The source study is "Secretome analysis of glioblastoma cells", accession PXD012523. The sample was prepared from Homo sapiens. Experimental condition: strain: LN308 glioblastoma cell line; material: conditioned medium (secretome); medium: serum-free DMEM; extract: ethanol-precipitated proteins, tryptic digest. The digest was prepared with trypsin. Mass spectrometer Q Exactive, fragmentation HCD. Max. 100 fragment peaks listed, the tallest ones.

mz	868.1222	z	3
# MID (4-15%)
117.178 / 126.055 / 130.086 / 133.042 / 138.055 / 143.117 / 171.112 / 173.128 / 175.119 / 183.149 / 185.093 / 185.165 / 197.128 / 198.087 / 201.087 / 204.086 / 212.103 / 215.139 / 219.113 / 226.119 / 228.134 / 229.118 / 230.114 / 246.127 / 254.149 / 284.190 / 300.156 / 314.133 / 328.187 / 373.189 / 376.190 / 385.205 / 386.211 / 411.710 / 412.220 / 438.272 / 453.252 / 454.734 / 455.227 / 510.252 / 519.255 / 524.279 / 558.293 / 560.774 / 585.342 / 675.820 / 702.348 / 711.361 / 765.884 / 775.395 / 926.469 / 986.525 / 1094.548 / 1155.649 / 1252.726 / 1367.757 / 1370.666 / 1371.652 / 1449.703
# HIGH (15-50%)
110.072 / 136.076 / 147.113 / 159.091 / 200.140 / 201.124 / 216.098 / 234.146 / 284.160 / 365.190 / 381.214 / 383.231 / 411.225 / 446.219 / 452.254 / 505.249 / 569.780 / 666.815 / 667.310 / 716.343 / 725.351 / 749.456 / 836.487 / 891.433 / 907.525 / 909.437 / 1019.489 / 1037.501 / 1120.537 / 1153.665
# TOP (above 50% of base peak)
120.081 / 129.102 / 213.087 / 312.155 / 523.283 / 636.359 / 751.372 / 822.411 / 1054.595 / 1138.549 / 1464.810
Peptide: GIH[Carbamidomethyl]SAIDASQTPDVVFASILAAFSK - 55%; alternatively [Carbamidomethyl]-GIHSAIDASQTPDVVFASILAAFSK - 15%
The doubt is over which residue is modified.
Observed mass: 2601.345 Da
Labelled peaks (top candidate):
- 110.07: imm(H)
- 120.08: imm(F)
- 129.10: y_1-H2O
- 130.09: y_1-NH3
- 143.12: a_2
- 147.11: y_1
- 171.11: b_2
- 173.13: internal SI-CO
- 185.09: internal PD-CO
- 198.09: internal SQ-H2O
- 201.12: internal SI
- 212.10: internal QT-H2O
- 213.09: internal PD
- 216.10: internal SQ
- 219.11: internal FA
- 229.12: internal ID
- 230.11: internal QT
- 234.15: y_2
- 300.16: internal AID
- 312.16: internal PDV
- 314.13: internal TPD
- 365.19: b_3
- 376.19: b_7++
- 381.21: y_3
- 411.23: internal PDVV
- 411.71: b_8++
- 446.22: b_9-H2O++
- 452.25: y_4
- 455.23: b_9++
- 505.25: b_5-H2O
- 510.25: b_10-H2O++
- 519.26: b_10++
- 523.28: y_5
- 558.29: internal PDVVF
- 560.77: b_11-H2O++
- 569.78: b_11++
- 666.82: b_13-H2O++
- 667.31: b_13-NH3++
- 675.82: b_13++
- 716.34: b_14-H2O++
- 725.35: b_14++
- 749.46: y_7
- 751.37: b_7
- 765.88: b_15-H2O++
- 822.41: b_8
- 836.49: y_8
- 891.43: b_9-H2O
- 907.53: y_9
- 909.44: b_9
- 1019.49: b_10-H2O
- 1037.50: b_10
- 1054.60: y_10
- 1120.54: b_11-H2O
- 1138.55: b_11
- 1153.67: y_11
- 1252.73: y_12
- 1367.76: y_13
- 1449.70: b_14
- 1464.81: y_14